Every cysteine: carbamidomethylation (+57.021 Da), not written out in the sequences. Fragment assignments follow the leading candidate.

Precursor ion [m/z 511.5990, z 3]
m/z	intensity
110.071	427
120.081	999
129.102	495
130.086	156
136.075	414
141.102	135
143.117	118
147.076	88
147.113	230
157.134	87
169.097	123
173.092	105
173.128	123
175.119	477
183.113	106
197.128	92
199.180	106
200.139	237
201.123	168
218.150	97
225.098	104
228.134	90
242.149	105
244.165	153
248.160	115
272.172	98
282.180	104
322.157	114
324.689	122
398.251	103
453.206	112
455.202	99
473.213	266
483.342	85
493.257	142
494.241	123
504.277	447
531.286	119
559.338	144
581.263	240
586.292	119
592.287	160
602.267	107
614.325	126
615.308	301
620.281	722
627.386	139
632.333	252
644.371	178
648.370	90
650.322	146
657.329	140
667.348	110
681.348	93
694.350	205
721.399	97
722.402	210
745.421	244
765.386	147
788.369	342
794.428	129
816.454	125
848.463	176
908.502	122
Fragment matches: 110.071 is imm(H); 120.081 is imm(F); 129.102 is y1-H2O; 130.086 is y1-NH3; 141.102 is internal PA-CO; 147.113 is y1; 169.097 is internal PA; 225.098 is b2; 242.149 is internal LQ; 248.160 is y2; 282.180 is internal PAL; 455.202 is b4-H2O; 473.213 is b4; 504.277 is y5; 592.287 is a5; 602.267 is b5-H2O; 614.325 is y6-H2O; 615.308 is y6-NH3; 620.281 is b5; 632.333 is y6; 745.421 is y7; 788.369 is b7; 816.454 is y8
Best hit: HSTFFPALQGAQTK, 99%
Modifications: none | Elemental formula: C70H105N19O20 | Calculated mass: 1531.7783 Da | Error: -2.1 ppm | Matched intensity: 51% | Backbone bonds with an ion: 9 of 13 | Protein's organism: Homo sapiens | Measured neutral mass: 1531.775 Da

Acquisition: The sample comes from Homo sapiens. Recorded for this sample: material: lung tissue; clinical group: lung adenocarcinoma tumor; method: nanoLC-MS/MS, Q Exactive Plus, data-dependent, label-free. Peptide fragmentation: HCD.